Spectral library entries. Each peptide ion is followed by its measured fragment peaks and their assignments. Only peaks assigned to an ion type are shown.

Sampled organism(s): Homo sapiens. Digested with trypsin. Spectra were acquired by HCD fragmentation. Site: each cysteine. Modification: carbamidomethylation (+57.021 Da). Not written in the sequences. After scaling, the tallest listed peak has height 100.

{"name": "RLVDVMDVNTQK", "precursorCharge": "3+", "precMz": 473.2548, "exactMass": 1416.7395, "ions": [[101.0717,5,"imm. Q"],[104.0535,39,"imm. M"],[129.1026,17,"y1-H2O"],[130.0865,10,"y1-NH3"],[147.1125,12,"y1"],[185.1653,15,"internal-LV-CO"],[187.1088,13,"internal-VD-CO"],[213.1606,8,"internal-LV"],[215.1033,3,"internal-VD"],[216.0983,5,"internal-NT"],[247.0752,7,"internal-MD"],[258.1452,9,"y2-NH3"],[275.1714,7,"y2"],[376.2199,11,"y3"],[484.2889,100,"b4"],[490.2638,17,"y4"],[583.3578,55,"b5"],[589.3328,15,"y5"],[686.3455,6,"y6-H2O"],[687.3251,5,"y6-NH3"],[704.3572,34,"y6"],[714.4022,10,"b6"],[829.4252,13,"b7"],[835.3975,6,"y7"]]}
How sure: confident, 99%

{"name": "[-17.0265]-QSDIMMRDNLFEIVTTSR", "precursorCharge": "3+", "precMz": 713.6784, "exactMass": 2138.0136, "ions": [[120.0812,67,"imm. F"],[173.1284,4,"internal-VT-CO"],[175.1193,18,"y1"],[201.1236,8,"internal-VT"],[215.1392,5,"internal-EI-CO"],[243.1338,4,"internal-EI"],[245.1252,6,"y2-NH3"],[249.1239,7,"internal-FE-CO"],[262.1514,9,"y2"],[277.1186,20,"internal-FE"],[346.1727,5,"y3-NH3"],[363.1993,21,"y3"],[386.1796,4,"internal-RDN"],[390.2026,5,"internal-LFE"],[399.1875,31,"a4"],[427.1823,33,"b4"],[447.2206,5,"y4-NH3"],[464.2469,82,"y4"],[517.2219,6,"internal-MRDN"],[545.3034,4,"y5-H2O"],[558.2210,12,"b5"],[563.3157,100,"y5"],[594.2639,17,"b10 2+"],[676.3998,67,"y6"],[717.3692,29,"y12-NH3 2+"],[725.8845,4,"y12 2+"],[726.3854,6,"y12 2+ isotope"],[787.4283,9,"y7-H2O"],[791.4080,16,"y13 2+"],[805.4420,73,"y7"],[856.9261,22,"y14 2+"],[952.5127,34,"y8"],[960.3890,4,"b8"],[1046.4397,4,"a9"],[1074.4351,48,"b9"],[1159.5228,18,"a10"],[1187.5192,57,"b10"],[1306.5956,3,"a11"],[1334.5873,10,"b11"],[1463.6305,26,"b12"],[1464.6333,27,"b12 isotope"]]}
How sure: confident, 99%